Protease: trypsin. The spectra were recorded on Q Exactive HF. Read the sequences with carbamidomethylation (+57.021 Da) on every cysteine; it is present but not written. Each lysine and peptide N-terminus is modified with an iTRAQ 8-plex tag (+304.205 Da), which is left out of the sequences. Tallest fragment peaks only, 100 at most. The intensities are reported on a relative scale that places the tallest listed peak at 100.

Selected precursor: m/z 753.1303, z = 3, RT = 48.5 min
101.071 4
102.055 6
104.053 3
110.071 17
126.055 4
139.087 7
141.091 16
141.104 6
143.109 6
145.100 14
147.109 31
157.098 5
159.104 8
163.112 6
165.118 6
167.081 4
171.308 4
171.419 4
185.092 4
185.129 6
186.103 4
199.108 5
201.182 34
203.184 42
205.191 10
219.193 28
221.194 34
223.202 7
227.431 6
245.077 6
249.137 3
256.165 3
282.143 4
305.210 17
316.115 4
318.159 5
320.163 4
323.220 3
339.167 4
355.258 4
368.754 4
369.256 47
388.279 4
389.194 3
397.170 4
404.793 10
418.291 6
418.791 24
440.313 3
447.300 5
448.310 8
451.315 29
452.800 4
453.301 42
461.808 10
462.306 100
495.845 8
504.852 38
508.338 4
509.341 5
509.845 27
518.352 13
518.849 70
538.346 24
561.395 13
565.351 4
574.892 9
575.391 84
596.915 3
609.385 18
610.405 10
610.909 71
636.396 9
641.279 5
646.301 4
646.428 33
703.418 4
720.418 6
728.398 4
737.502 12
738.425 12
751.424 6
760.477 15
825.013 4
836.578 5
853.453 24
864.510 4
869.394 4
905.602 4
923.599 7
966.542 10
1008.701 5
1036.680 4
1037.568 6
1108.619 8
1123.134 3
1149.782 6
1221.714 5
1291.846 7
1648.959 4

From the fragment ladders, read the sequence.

For precursor m/z 753.1303 and charge 3+: neutral mass 2256.369 Da.

The y ladder begins at 19.018 (water plus a proton) and is read from the C-terminus:
y1 451.315: +432.297 = K(+304.21)
y2 538.346: +87.031 = S
y3 609.385: +71.039 = A
y4 738.425: +129.040 = E
y5 853.453: +115.028 = D
y6 966.542: +113.089 = L/I
y7 1037.568: +71.026 = A
y8 1108.619: +71.051 = A
From the end of the y ladder to the whole peptide (MH+): 1148.76 = a stretch of undetermined residues

Start at 1.007 (a proton) and follow the b series from the N-terminus:
b1 737.502: +736.495 = K(+304.21) with the terminal +304.21
b2 836.578: +99.076 = V
b3 923.599: +87.021 = S
b4 1036.680: +113.081 = L/I
b5 1149.782: +113.102 = L/I
b7 1291.846: +142.064 = a mass that would fit A + A

KVSILAAIDEASK matches; calculated mass 2256.382 Da. The mass differences alone cannot distinguish L from I.

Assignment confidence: firm, 99%
Annotated peaks:
102.055 → Imm-E
185.129 → int(LA)
245.077 → int(DE)
256.165 → int(LAA)
305.210 → whole tag
369.256 → b1^2+
418.791 → b2^2+
451.315 → y1
453.301 → b3-H2O^2+
462.306 → b3^2+
509.845 → b4-H2O^2+
518.849 → b4^2+
538.346 → y2
575.391 → b5^2+
609.385 → y3
610.909 → b6^2+
646.428 → b7^2+
720.418 → y4-H2O
737.502 → b1
738.425 → y4
760.477 → b9^2+
825.013 → b10^2+
836.578 → b2
853.453 → y5
905.602 → b3-H2O
923.599 → b3
966.542 → y6
1008.701 → a4
1036.680 → b4
1037.568 → y7
1108.619 → y8
1149.782 → b5
1291.846 → b7